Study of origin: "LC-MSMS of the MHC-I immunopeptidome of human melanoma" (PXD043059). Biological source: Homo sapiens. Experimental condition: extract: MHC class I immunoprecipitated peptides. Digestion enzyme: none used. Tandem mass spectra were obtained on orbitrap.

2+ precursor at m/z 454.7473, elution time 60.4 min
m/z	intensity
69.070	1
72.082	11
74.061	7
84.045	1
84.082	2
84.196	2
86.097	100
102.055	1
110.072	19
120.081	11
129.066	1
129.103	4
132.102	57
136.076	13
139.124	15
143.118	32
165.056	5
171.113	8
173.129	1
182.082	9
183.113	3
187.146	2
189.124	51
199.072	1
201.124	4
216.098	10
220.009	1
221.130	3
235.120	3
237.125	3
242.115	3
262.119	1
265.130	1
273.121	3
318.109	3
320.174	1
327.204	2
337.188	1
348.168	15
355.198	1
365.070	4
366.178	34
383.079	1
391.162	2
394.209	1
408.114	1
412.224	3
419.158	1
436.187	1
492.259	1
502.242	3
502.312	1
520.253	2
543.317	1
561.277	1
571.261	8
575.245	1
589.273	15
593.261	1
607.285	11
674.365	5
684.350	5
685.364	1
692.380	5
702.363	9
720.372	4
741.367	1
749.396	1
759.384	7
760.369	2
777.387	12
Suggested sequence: EVHPGSLGL
Estimated confidence: firm, 99%
PTMs: none
Error: +4.1 ppm
Matched intensity: 67%
Bond coverage: 5 of 8
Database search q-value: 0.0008
Precursor neutral mass: 907.480 Da
Assignments: 132.102 -> y1, 189.124 -> y2, 543.317 -> y6, 366.178 -> b3, 520.253 -> b5, 607.285 -> b6, 720.372 -> b7, 777.387 -> b8, 171.113 -> y2-H2O, 348.168 -> b3-H2O, 502.242 -> b5-H2O, 589.273 -> b6-H2O, 702.363 -> b7-H2O, 759.384 -> b8-H2O, 102.055 -> a1, 201.124 -> a2, 492.259 -> a5, 749.396 -> a8, 235.120 -> int. HP, 242.115 -> int. PGS, 355.198 -> int. PGSL, 72.082 -> imm(V), 84.045 -> imm(E-H2O), 86.097 -> imm(L/I), 110.072 -> imm(H)